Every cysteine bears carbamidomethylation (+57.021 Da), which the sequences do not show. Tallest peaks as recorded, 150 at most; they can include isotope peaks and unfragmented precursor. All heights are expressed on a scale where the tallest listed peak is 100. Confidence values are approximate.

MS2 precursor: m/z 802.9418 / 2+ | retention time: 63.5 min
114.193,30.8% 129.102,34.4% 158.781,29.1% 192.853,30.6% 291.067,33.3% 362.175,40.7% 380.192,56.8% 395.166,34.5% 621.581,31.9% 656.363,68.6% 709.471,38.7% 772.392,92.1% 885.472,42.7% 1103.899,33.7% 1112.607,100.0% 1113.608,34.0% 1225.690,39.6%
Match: ELHINLIPSK(ac)QDR
Match probability: 0.90
Theoretical neutral mass: 1603.8682 Da | Precursor mass error: +0.5 ppm | Matched intensity: 47% | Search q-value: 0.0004 | From protein: Heat shock protein HSP 90-alpha (Hsp90aa1, P07901) | Taxon: Mus musculus | Measured neutral mass: 1603.869 Da | Order taken from the database: E1-H3, N5-L6, P8-R13
Fragment assignments: 1112.61 -> y9; 772.39 -> y6; 380.19 -> b3; 885.47 -> y7; 1225.69 -> y10; 1113.61 -> y9 iso1

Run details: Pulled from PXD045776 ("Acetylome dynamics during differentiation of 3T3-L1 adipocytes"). Origin (species): Mus musculus. Recorded for this sample: strain: 3T3-L1; material: differentiating adipocyte cells; extract: acetyl-lysine peptide immunoaffinity enrichment. enzyme=trypsin. Which instrument? Q Exactive HF.